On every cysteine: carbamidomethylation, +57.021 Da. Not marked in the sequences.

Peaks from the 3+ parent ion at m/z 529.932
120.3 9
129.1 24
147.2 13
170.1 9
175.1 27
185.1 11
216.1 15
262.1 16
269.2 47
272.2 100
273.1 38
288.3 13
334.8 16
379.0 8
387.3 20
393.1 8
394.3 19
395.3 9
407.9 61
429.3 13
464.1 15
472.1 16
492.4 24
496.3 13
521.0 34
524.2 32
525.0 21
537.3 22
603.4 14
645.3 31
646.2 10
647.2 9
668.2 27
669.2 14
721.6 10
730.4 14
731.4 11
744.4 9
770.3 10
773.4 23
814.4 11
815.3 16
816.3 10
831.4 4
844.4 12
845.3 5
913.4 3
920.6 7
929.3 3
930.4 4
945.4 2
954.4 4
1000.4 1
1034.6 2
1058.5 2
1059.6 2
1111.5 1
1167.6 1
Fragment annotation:
- 407.9: b6++
- 269.2: b4++
- 524.2: prec-H2O+++
- 645.3: y5+
- 668.2: b5+
- 129.1: a1+ or y1-H2O+
- 773.4: y6+
- 537.3: b4+
- 387.3: y6++
- 394.3: a3+
- 472.1: b7++ or y11-H2O+++
- 334.8: b5++
- 815.3: b6+
- 669.2: b5+ iso1
- 147.2: y1+
- 429.3: b10+++
- 721.6: b11++
- 816.3: b6+ iso1
- 646.2: y5+ iso1
- 920.6: y7+
- 1058.5: b8+
- 1059.6: b8+ iso1
Rank 1: RHQDMFQDLNRK
Confidence: 0.99
Elemental formula: C66H106N24O20S
Order not shown by the fragments: R1-D4, L9-N10

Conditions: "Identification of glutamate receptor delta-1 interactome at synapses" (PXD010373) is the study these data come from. Origin (species): Mus musculus. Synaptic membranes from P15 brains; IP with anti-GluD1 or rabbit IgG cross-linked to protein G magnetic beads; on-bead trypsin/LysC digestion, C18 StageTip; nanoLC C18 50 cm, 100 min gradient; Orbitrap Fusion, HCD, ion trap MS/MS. enzyme=trypsin. How were the spectra acquired? On Orbitrap Fusion Lumos, using HCD. Expect fragment mass errors of up to 0.5 m/z.